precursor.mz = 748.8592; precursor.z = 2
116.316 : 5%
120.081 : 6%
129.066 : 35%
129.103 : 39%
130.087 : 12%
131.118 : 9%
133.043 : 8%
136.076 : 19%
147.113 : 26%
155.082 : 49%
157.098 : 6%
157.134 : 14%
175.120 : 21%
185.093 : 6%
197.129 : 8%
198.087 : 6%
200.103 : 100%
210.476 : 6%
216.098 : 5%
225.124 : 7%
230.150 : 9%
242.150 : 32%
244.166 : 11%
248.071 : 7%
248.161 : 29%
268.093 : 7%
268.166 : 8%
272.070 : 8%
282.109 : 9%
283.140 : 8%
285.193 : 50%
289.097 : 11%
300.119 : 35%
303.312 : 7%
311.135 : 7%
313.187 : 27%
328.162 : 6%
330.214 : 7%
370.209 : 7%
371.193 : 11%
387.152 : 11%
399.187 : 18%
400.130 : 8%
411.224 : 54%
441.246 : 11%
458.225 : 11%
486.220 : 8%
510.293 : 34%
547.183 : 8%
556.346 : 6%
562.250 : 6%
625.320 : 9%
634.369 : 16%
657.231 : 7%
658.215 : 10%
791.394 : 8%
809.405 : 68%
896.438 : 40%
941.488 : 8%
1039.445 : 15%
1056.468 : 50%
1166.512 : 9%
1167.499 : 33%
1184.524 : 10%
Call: AGALQC[+57.0215]SPSDVYTK (confident)
Mods: carbamidomethylation on C6; Chemical formula: C63H101N17O23S; Calculated mass: 1495.6977 Da; Explained intensity: 74%; Bond coverage: 11 of 13; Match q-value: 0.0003; Species: Mus musculus; Precursor neutral mass: 1495.704 Da; Order not fixed by the main ion series: A1-G2, P8-S9
Identified fragments:
129.07,b2
129.10,y1-H2O
130.09,y1-NH3
133.04,imm C(cam)
136.08,imm Y
147.11,y1
157.10,int. SP-CO
185.09,int. SP
200.10,b3
230.15,y2-H2O
242.15,int. LQ
248.07,int. C[+57.0215]S
248.16,y2
282.11,int. PSD-H2O
285.19,a4
289.10,int. QC[+57.0215]
300.12,int. PSD
313.19,b4
370.21,int. GALQ
387.15,int. SPSD
399.19,int. PSDV
411.22,y3
441.25,b5
510.29,y4
562.25,int. PSDVY
625.32,y5
791.39,y7-H2O
809.41,y7
896.44,y8
1039.45,y9-NH3
1056.47,y9
1166.51,y10-H2O
1167.50,y10-NH3
1184.52,y10

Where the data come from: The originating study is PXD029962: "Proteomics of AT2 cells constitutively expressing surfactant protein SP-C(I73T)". The sample was obtained from Mus musculus. Conditions of this sample: strain: C57BL/6J; material: isolated lung alveolar type 2 cells; genotype: Sftpc I73T knock-in with Emc3 deletion in AT2 cells (I73T/CreERT;Emc3 flox/flox). Digested with trypsin. Peptides were fragmented with HCD and the spectra were recorded on Q Exactive HF.